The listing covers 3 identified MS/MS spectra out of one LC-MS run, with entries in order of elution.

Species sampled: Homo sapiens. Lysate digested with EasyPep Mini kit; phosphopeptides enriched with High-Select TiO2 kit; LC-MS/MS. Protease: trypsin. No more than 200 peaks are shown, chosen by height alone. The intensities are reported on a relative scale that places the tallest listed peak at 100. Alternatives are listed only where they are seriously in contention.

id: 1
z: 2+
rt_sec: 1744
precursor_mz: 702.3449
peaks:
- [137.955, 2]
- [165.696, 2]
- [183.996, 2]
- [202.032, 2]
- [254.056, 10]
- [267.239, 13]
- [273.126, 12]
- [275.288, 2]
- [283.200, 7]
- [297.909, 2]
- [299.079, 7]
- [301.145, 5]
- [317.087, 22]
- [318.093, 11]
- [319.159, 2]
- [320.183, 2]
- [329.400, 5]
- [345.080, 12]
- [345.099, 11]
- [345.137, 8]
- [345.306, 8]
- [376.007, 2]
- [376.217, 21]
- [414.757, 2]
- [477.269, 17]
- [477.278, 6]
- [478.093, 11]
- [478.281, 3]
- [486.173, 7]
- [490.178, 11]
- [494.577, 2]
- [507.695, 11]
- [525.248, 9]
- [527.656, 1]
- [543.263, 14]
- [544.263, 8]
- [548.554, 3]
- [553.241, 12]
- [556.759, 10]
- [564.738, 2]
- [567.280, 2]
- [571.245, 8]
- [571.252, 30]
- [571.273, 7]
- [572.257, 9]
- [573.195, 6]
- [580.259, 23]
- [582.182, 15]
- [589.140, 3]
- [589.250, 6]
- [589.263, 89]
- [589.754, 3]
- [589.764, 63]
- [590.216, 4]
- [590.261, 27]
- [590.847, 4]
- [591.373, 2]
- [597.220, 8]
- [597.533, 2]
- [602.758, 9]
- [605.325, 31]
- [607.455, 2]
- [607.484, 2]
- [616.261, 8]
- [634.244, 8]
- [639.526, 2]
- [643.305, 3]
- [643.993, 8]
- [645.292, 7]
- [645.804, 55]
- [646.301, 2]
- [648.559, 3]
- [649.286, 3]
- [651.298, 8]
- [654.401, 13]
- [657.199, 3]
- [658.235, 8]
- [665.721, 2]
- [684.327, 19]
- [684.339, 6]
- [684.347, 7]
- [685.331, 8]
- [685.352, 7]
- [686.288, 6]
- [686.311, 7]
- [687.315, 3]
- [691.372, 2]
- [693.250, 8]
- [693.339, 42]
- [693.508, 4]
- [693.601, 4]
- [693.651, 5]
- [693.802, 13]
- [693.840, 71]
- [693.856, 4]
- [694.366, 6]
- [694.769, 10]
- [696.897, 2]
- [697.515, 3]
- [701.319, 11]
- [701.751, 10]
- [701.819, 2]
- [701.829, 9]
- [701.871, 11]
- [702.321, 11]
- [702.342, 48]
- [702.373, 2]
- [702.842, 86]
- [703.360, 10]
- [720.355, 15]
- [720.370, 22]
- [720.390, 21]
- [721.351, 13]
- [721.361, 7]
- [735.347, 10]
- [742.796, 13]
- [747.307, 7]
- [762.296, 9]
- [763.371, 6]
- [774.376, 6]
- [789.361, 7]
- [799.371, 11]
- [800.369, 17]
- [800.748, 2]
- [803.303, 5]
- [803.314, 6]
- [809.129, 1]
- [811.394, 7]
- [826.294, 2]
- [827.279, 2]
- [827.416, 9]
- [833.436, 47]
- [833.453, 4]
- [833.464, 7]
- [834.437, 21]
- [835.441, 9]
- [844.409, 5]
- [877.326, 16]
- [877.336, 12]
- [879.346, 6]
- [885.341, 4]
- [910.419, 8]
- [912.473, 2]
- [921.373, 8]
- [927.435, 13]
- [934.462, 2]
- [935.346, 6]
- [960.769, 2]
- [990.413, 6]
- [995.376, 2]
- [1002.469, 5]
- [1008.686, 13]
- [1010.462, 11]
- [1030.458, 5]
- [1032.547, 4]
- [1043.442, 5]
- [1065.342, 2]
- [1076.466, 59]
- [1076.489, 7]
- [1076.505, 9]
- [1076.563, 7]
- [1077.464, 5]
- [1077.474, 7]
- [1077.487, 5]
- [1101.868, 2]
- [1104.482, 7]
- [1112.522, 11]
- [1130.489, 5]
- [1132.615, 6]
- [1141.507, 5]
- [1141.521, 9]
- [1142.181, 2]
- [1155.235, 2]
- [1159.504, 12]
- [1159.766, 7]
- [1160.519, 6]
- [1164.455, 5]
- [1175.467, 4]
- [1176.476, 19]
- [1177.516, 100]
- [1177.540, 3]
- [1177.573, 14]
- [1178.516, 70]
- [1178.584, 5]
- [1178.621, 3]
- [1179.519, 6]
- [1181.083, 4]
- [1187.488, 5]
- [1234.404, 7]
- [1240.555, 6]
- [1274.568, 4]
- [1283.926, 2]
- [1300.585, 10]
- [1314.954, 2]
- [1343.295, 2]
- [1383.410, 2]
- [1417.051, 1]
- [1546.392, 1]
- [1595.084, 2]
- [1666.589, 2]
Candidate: LITY[Phospho]LDQTTQK (prob. 99%)
Annotation:
| m/z | ion |
|---|---|
| 376.217 | y_3 |
| 477.269 | y_4 |
| 543.263 | a_4 |
| 544.263 | a_4 iso1 |
| 553.241 | b_4-18 |
| 571.252 | b_4 |
| 572.257 | b_4 iso1 |
| 573.195 | internal-TY[Phospho]LD |
| 580.259 | y_9-18(2+) |
| 589.263 | y_9(2+) |
| 589.764 | y_9(2+) iso1 |
| 590.261 | y_9(2+) iso2 |
| 605.325 | y_5 |
| 645.804 | y_10(2+) |
| 646.301 | y_10(2+) iso1 |
| 684.339 | b_5 |
| 693.339 | precursor-18(2+) |
| 693.840 | precursor-17(2+) |
| 702.342 | precursor(2+) |
| 720.355 | y_6 |
| 799.371 | b_6 |
| 833.436 | y_7 |
| 834.437 | y_7 iso1 |
| 835.441 | y_7 iso2 |
| 927.435 | b_7 |
| 1010.462 | b_8-18 |
| 1076.466 | y_8 |
| 1159.504 | y_9-18 |
| 1177.516 | y_9 |
| 1178.516 | y_9 iso1 |
| 1179.519 | y_9 iso2 |
| 1240.555 | b_10-17 |

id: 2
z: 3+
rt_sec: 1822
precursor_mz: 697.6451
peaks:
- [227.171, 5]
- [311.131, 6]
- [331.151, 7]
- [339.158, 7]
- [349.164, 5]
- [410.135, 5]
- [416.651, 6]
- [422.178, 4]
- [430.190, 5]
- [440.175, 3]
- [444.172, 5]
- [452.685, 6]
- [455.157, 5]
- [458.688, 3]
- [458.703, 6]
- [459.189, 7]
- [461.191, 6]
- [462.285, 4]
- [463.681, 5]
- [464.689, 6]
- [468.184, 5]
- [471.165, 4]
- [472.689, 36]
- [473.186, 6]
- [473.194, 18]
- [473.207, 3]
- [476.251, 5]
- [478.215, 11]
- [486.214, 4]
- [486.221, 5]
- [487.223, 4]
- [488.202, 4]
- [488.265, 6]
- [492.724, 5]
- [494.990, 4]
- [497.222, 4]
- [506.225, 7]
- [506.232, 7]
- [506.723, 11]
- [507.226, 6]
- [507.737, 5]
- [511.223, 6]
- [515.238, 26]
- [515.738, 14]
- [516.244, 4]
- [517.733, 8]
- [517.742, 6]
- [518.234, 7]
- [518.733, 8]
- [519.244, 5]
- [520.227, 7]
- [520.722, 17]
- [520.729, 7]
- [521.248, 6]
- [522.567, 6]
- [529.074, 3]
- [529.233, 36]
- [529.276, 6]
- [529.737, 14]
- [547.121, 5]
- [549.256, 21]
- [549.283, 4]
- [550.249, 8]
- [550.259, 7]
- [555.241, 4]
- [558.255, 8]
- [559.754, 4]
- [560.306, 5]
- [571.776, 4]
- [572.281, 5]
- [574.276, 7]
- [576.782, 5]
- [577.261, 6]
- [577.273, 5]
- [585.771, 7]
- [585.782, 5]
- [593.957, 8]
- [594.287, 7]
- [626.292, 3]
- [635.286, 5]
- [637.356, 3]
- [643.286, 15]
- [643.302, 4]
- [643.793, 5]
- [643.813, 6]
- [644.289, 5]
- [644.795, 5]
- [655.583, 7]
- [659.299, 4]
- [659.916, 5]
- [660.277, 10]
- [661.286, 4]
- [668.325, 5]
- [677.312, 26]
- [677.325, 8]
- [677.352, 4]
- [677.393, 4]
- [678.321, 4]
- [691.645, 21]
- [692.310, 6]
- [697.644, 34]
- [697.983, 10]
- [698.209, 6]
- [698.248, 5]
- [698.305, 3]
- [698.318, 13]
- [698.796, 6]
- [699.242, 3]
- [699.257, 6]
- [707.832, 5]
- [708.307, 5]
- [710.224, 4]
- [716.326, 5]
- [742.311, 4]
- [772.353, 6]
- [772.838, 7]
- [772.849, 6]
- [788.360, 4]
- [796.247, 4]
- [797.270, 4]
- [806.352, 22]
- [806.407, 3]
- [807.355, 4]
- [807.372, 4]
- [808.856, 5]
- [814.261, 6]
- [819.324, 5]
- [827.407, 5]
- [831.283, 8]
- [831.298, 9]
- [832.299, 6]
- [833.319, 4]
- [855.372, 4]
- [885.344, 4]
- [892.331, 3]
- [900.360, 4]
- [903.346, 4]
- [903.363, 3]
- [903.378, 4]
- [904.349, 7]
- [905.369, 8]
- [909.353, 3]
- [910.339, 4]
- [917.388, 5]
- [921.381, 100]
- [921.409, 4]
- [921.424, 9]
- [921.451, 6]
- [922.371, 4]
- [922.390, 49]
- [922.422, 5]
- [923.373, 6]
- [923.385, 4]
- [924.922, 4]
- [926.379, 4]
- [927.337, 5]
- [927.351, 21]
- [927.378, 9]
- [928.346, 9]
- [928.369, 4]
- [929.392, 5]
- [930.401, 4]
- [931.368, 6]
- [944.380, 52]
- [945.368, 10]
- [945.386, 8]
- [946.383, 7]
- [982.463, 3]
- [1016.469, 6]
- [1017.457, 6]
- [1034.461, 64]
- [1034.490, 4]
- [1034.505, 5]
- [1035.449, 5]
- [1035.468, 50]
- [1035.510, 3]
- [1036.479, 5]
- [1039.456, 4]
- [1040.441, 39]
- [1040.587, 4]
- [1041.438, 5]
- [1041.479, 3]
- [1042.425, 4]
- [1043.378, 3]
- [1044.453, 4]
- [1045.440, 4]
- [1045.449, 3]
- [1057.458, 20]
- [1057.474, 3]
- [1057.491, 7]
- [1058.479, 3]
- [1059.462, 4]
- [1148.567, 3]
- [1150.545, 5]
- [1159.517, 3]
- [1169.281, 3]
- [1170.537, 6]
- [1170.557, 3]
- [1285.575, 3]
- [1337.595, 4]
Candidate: QDTKY[Phospho]DLILDEQAEDSK (prob. 99%)
Annotation:
| m/z | ion |
|---|---|
| 339.158 | y_6(2+) |
| 349.164 | y_3 |
| 444.172 | internal-DEQA |
| 452.685 | y_8-17(2+) |
| 461.191 | y_8(2+) |
| 463.681 | b_7-18(2+) |
| 472.689 | b_7(2+) |
| 473.194 | b_7(2+) iso1 |
| 478.215 | y_4 |
| 486.221 | internal-LDEQ |
| 517.733 | y_9(2+) |
| 518.234 | y_9(2+) iso1 |
| 518.733 | y_9(2+) iso2 |
| 520.227 | b_8-18(2+) |
| 520.722 | b_8-17(2+) |
| 520.729 | b_8-18(2+) iso1 |
| 529.233 | b_8(2+) |
| 529.737 | b_8(2+) iso1 |
| 549.256 | y_5 |
| 550.259 | y_5 iso1 |
| 574.276 | y_10(2+) |
| 577.261 | b_9-17(2+) |
| 585.771 | b_9(2+) |
| 643.286 | b_10(2+) |
| 643.793 | b_10(2+) iso1 |
| 644.289 | b_10(2+) iso2 |
| 644.795 | b_10(2+) iso3 |
| 659.299 | y_6-18 |
| 660.277 | y_6-17 |
| 661.286 | y_6-17 iso1 |
| 677.312 | y_6 |
| 691.645 | precursor-18(3+) |
| 697.644 | precursor(3+) |
| 697.983 | precursor(3+) iso1 |
| 806.352 | y_7 |
| 807.355 | y_7 iso1 |
| 807.372 | b_13(2+) |
| 814.261 | b_6-17 |
| 831.298 | b_6 |
| 832.299 | b_6 iso1 |
| 903.363 | y_8-18 |
| 904.349 | y_8-17 |
| 921.381 | y_8 |
| 926.379 | b_7-18 |
| 927.351 | b_7-17 |
| 928.346 | b_7-17 iso1 |
| 929.392 | b_15(2+) |
| 944.380 | b_7 |
| 945.386 | b_7 iso1 |
| 946.383 | b_7 iso2 |
| 1016.469 | y_9-18 |
| 1034.461 | y_9 |
| 1039.456 | b_8-18 |
| 1040.441 | b_8-17 |
| 1041.438 | b_8-17 iso1 |
| 1057.458 | b_8 |
| 1170.537 | b_9 |
| 1285.575 | b_10 |

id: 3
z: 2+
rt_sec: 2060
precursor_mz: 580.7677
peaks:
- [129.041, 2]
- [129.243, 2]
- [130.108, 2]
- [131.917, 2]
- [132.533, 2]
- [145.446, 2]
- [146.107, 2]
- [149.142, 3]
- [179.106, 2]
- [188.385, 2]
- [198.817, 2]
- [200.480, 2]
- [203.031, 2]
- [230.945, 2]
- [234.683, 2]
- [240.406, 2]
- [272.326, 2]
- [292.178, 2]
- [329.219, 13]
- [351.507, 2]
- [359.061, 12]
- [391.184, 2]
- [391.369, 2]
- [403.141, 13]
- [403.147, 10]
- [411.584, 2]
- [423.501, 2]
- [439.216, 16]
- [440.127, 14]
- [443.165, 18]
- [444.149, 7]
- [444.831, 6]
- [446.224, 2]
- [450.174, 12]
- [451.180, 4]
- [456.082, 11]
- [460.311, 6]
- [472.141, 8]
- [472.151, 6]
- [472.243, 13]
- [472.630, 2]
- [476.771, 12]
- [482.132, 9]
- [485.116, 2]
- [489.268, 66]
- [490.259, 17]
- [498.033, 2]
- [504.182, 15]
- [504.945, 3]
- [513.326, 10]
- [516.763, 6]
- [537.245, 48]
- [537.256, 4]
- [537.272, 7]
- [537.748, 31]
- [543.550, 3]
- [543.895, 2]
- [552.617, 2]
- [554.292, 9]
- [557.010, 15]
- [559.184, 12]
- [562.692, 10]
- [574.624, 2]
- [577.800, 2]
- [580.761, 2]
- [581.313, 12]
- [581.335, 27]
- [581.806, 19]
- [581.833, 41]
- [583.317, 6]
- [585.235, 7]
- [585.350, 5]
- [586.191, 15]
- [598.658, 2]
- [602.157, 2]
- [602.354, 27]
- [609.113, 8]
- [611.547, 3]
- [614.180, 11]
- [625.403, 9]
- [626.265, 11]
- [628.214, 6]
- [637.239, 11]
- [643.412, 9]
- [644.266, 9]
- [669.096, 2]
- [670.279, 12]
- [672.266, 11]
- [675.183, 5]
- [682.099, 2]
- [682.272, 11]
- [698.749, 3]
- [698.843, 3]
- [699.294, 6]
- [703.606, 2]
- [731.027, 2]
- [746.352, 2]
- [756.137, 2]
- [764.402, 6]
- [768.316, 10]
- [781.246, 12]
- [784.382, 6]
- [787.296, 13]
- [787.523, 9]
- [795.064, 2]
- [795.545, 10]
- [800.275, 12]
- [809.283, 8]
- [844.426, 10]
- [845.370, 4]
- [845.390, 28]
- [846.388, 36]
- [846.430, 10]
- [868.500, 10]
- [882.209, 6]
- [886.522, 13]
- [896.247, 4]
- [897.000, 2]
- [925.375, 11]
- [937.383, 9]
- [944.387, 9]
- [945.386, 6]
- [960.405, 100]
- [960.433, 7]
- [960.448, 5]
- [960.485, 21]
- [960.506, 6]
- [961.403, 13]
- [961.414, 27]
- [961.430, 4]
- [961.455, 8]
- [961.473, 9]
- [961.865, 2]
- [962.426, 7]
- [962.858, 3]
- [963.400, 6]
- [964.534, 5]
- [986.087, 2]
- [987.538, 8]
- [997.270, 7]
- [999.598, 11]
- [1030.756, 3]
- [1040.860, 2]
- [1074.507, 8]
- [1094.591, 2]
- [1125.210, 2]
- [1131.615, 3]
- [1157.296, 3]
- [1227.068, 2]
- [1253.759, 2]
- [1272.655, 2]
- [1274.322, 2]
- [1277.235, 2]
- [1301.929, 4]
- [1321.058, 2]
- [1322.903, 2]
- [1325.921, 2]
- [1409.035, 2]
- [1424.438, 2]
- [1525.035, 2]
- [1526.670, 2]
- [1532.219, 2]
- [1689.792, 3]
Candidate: SLDY[Phospho]LNLDK (prob. 99%)
Annotation:
| m/z | ion |
|---|---|
| 472.151 | internal-LDY[Phospho] |
| 472.243 | y_4-17 |
| 489.268 | y_4 |
| 537.245 | y_8(2+) |
| 537.748 | y_8(2+) iso1 |
| 559.184 | b_4 |
| 585.235 | internal-LDY[Phospho]L |
| 586.191 | internal-DY[Phospho]LN |
| 602.354 | y_5 |
| 672.266 | b_5 |
| 845.390 | y_6 |
| 960.405 | y_7 |